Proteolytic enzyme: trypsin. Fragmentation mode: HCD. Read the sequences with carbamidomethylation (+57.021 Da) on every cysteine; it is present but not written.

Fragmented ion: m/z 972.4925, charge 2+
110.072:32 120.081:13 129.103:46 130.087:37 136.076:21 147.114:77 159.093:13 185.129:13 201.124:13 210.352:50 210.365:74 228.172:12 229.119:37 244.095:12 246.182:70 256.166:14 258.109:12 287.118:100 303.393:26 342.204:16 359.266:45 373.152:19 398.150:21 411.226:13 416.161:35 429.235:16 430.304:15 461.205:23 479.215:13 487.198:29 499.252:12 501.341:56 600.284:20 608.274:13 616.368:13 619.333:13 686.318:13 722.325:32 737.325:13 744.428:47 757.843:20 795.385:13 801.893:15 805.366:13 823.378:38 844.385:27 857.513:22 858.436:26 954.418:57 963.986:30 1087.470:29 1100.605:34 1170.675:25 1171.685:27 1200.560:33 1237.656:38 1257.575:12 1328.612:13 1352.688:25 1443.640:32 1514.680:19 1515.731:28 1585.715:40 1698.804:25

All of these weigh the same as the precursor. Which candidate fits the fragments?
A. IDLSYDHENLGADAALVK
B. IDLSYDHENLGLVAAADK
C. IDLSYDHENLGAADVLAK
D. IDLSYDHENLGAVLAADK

Best fit: A
Matches among the b and y ions: 28 for A, 17 for B, 22 for C and 19 for D.

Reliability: confident, 99%
Peak assignments: 147.11 = y(1), 246.18 = y(2), 501.34 = y(5), 744.43 = y(8), 129.10 = y(1)-H2O, 359.27 = y(3), 1585.72 = b(15), 1237.66 = y(12), 229.12 = b(2), 130.09 = y(1)-NH3, 1100.61 = y(11), 1200.56 = b(10), 110.07 = imm H, 722.33 = b(13)(2+), 1443.64 = b(13), 963.99 = parent-NH3(2+), 1087.47 = b(9), 844.39 = b(7), 858.44 = y(16)(2+), 1352.69 = y(13), 1698.80 = b(16), 857.51 = y(9), 136.08 = imm Y, 757.84 = b(14)(2+), 1514.68 = b(14), 429.24 = b(4), 342.20 = b(3), 801.89 = y(15)(2+), 430.30 = y(4), 256.17 = internal-AAL, 619.33 = y(12)(2+), 185.13 = internal-AL, 616.37 = y(6), 201.12 = a(2), 479.22 = internal-DLSY, 411.23 = b(4)-H2O, 1328.61 = b(12), 1257.58 = b(11), 244.10 = internal-EN, 228.17 = y(2)-H2O, 258.11 = internal-ADA